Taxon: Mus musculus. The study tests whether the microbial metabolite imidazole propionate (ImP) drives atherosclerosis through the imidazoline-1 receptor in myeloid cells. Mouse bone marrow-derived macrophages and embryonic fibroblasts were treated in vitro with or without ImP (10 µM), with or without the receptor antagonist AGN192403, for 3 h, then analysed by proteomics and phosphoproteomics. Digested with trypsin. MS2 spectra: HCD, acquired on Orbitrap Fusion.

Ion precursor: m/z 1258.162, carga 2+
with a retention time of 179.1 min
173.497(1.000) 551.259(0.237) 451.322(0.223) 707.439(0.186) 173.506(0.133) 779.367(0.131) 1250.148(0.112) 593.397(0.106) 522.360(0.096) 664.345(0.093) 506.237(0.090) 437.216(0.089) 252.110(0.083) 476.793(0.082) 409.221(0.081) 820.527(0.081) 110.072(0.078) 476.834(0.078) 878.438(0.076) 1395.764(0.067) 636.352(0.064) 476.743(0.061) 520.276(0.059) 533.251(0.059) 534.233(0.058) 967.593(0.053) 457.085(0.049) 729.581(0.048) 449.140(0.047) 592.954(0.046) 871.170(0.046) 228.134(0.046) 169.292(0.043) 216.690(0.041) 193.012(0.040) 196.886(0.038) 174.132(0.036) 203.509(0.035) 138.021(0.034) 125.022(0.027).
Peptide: LGEHNIDVLEGNEQFINAAK(tmtpro)
How sure: very high
Runners-up: n/a
Mods: a TMTpro tag on K20
Elemental formula: C104[13C]7H176N28[15N]2O36
Bond coverage: 12 of 19
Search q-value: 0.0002
Species: Sus scrofa
Neutral mass: 2514.309 Da
Order not shown by the fragments: L1-H4, L9-E10, G11-Q14
Peak annotations: 110.07 is immonium H, 228.13 is internal-NI, 252.11 is internal-HN, 409.22 is a4, 437.22 is b4, 451.32 is y1, 522.36 is y2, 533.25 is b5-H2O, 534.23 is b5-NH3, 551.26 is b5, 593.40 is y3, 636.35 is a6, 664.35 is b6, 707.44 is y4, 779.37 is b7, 820.53 is y5, 878.44 is b8, 967.59 is y6, 1395.76 is y10